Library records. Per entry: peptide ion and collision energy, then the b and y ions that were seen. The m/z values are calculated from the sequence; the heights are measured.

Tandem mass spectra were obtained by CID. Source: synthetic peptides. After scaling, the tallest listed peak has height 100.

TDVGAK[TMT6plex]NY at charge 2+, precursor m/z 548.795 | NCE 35
182.081[11] <y1+>, 217.082[6] <b2+>, 296.124[19] <y2+>, 316.150[16] <b3+>
362.713[1] <y4++>, 373.172[5] <b4+>, 391.224[5] <y5++>, 401.237[7] <b6++>
440.758[83] <y6++>, 444.209[22] <b5+>, 458.258[100] <b7++>, 498.272[7] <y7++>
653.382[25] <y3+>, 724.419[9] <y4+>, 781.441[48] <y5+>, 801.467[38] <b6+>
880.509[4] <y6+>, 915.510[12] <b7+>

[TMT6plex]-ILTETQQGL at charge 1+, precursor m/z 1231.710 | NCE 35
343.254[2] <b1+>, 456.338[14] <b2+>, 557.386[14] <b3+>, 686.429[44] <b4+>
776.378[1] <y7+>, 787.476[32] <b5+>, 889.463[4] <y8+>, 915.535[56] <b6+>
1043.593[100] <b7+>, 1100.615[40] <b8+>

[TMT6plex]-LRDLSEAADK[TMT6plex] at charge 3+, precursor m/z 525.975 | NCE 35
250.181[5] <b2++>, 281.674[1] <y3++>, 307.695[56] <b3++>, 343.254[3] <b1+>
364.237[2] <b4++>, 376.276[65] <y1+>, 407.753[15] <b5++>, 472.274[74] <b6++>
481.771[2] <y7++>, 491.303[38] <y2+>, 499.355[6] <b2+>, 507.793[22] <b7++>
543.311[22] <b8++>, 562.340[34] <y3+>, 600.825[100] <b9++>, 614.382[5] <b3+>
617.335[6] <y9++>, 633.377[34] <y4+>, 727.466[1] <b4+>, 762.419[5] <y5+>
814.498[2] <b5+>, 849.452[6] <y6+>, 943.541[2] <b6+>, 962.536[15] <y7+>
1200.642[4] <b9+>

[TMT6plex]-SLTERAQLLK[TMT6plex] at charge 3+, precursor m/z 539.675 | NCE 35
188.642[1] <y1++>, 317.202[4] <b1+>, 376.276[28] <y1+>, 408.742[17] <b5++>
430.286[8] <b2+>, 444.261[3] <b6++>, 479.324[32] <y6++>, 489.360[35] <y2+>
508.290[11] <b7++>, 531.334[11] <b3+>, 543.845[1] <y7++>, 564.832[7] <b8++>
594.369[8] <y8++>, 602.444[18] <y3+>, 621.374[13] <b9++>, 650.911[9] <y9++>
660.377[15] <b4+>, 730.502[100] <y4+>, 801.540[11] <y5+>, 1241.741[1] <b9+>

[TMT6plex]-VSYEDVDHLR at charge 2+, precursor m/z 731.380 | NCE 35
288.203[2] <y2+>, 329.239[10] <b1+>, 416.271[5] <b2+>, 425.262[83] <y3+>
523.749[2] <y8++>, 540.289[3] <y4+>, 579.334[6] <b3+>, 587.783[15] <b8++>
639.357[54] <y5+>, 644.325[7] <b9++>, 708.377[16] <b4+>, 754.384[8] <y6+>
823.404[72] <b5+>, 883.427[4] <y7+>, 922.472[7] <b6+>, 1037.499[100] <b7+>
1046.490[4] <y8+>, 1133.522[19] <y9+>, 1174.558[5] <b8+>, 1287.642[8] <b9+>

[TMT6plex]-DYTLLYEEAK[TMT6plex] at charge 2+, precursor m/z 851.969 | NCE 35
345.197[56] <b1+>, 376.276[44] <y1+>, 447.313[53] <y2+>, 508.260[24] <b2+>
547.818[2] <y7++>, 576.355[51] <y3+>, 609.308[45] <b3+>, 679.874[5] <y9++>
705.398[63] <y4+>, 722.392[75] <b4+>, 835.476[93] <b5+>, 868.461[100] <y5+>
981.545[64] <y6+>, 998.540[45] <b6+>, 1094.630[37] <y7+>, 1127.582[41] <b7+>
1195.677[31] <y8+>, 1256.625[40] <b8+>, 1327.662[27] <b9+>, 1358.740[35] <y9+>

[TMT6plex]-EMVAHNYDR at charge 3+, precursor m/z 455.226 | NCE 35
175.119[30] <y1+>, 284.130[3] <y4++>, 290.146[3] <y2+>, 352.659[65] <y5++>
359.213[11] <b1+>, 388.178[17] <y6++>, 399.212[49] <b5++>, 437.712[11] <y7++>
490.253[23] <b2+>, 503.232[8] <y8++>, 537.766[7] <b7++>, 567.252[95] <y4+>
589.322[42] <b3+>, 595.279[62] <b8++>, 660.359[100] <b4+>, 704.311[21] <y5+>
775.348[8] <y6+>, 797.418[3] <b5+>

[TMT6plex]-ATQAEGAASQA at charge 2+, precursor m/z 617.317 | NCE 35
218.114[12] <y2+>, 301.207[2] <b1+>, 305.146[26] <y3+>, 376.183[14] <y4+>
447.220[2] <y5+>, 504.241[21] <y6+>, 530.314[17] <b3+>, 601.351[21] <b4+>
633.284[7] <y7+>, 704.321[7] <y8+>, 730.393[36] <b5+>, 787.415[12] <b6+>
858.452[74] <b7+>, 929.489[100] <b8+>, 933.427[2] <y10+>, 1016.521[43] <b9+>

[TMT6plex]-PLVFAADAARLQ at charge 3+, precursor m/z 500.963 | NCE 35
147.076[5] <y1+>, 244.153[2] <y4++>, 260.160[16] <y2+>, 279.672[3] <y5++>
327.223[1] <b1+>, 337.185[5] <y6++>, 372.704[13] <y7++>, 408.222[9] <y8++>
416.262[38] <y3+>, 440.307[3] <b2+>, 481.756[6] <y9++>, 487.299[82] <y4+>
539.375[29] <b3+>, 558.336[27] <y5+>, 587.833[1] <y11++>, 621.364[89] <b10++>
673.363[41] <y6+>, 677.906[100] <b11++>, 686.444[29] <b4+>, 744.400[14] <y7+>
757.481[31] <b5+>, 815.437[2] <y8+>, 828.518[4] <b6+>, 943.545[5] <b7+>

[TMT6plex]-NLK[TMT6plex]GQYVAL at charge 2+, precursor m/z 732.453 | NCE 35
344.213[6] <b1+>, 436.292[2] <b4++>, 457.297[3] <b2+>, 500.321[23] <b5++>
581.853[85] <b6++>, 593.329[2] <y5+>, 631.387[100] <b7++>, 666.906[77] <b8++>
814.555[2] <b3+>, 871.577[1] <b4+>, 999.635[3] <b5+>, 1007.609[4] <y7+>
1120.693[2] <y8+>, 1162.698[1] <b6+>

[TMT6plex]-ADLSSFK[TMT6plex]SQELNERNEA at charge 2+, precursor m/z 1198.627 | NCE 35
416.234[15] <b2+>, 489.242[8] <y4+>, 529.318[5] <b3+>, 616.350[5] <b4+>
618.284[2] <y5+>, 703.382[3] <b5+>, 711.903[2] <b9++>, 732.327[5] <y6+>
773.905[4] <y11++>, 776.425[3] <b10++>, 832.967[3] <b11++>, 845.411[20] <y7+>
847.439[3] <y12++>, 850.451[3] <b6+>, 889.988[6] <b12++>, 890.955[5] <y13++>
934.471[5] <y14++>, 954.509[7] <b13++>, 974.454[7] <y8+>, 991.013[100] <y15++>
1032.560[14] <b14++>, 1048.526[7] <y16++>, 1089.581[18] <b15++>, 1102.512[8] <y9+>
1154.103[57] <b16++>, 1189.544[7] <y10+>, 1207.709[6] <b7+>, 1294.741[4] <b8+>
1422.799[6] <b9+>, 1546.802[8] <y11+>, 1551.842[16] <b10+>, 1664.926[6] <b11+>
1693.871[4] <y12+>, 1778.969[3] <b12+>, 1780.903[6] <y13+>, 1867.935[6] <y14+>
1908.011[8] <b13+>, 1981.019[12] <y15+>

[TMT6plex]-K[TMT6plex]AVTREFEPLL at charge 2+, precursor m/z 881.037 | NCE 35
342.239[4] <y3+>, 507.845[5] <b5++>, 572.366[11] <b6++>, 587.428[8] <b1+>
645.900[11] <b7++>, 658.465[4] <b2+>, 710.422[100] <b8++>, 757.534[5] <b3+>
758.948[27] <b9++>, 815.490[42] <b10++>, 858.581[8] <b4+>, 903.493[2] <y7+>
1004.541[4] <y8+>, 1014.682[1] <b5+>, 1103.609[4] <y9+>, 1143.725[1] <b6+>
1174.647[11] <y10+>, 1290.793[3] <b7+>, 1419.836[13] <b8+>

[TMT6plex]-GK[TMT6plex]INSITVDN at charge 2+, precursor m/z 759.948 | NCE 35
248.088[1] <y2+>, 287.192[1] <b1+>, 448.204[1] <y4+>, 479.808[10] <b5++>
536.350[22] <b6++>, 561.288[1] <y5+>, 586.874[36] <b7++>, 616.856[6] <y9++>
636.408[31] <b8++>, 644.450[9] <b2+>, 648.320[1] <y6+>, 693.922[100] <b9++>
871.577[2] <b4+>, 958.609[2] <b5+>, 1071.693[5] <b6+>, 1172.740[2] <b7+>
1232.705[1] <y9+>, 1271.809[1] <b8+>

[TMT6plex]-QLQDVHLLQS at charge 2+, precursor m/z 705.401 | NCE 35
347.193[2] <y3+>, 358.229[1] <b1+>, 460.277[3] <y4+>, 471.313[1] <b2+>
475.766[35] <b6++>, 532.309[78] <b7++>, 588.851[38] <b8++>, 597.336[22] <y5+>
599.371[4] <b3+>, 652.880[100] <b9++>, 714.398[28] <b4+>, 813.467[19] <b5+>
950.526[12] <b6+>, 1063.610[12] <b7+>, 1176.694[6] <b8+>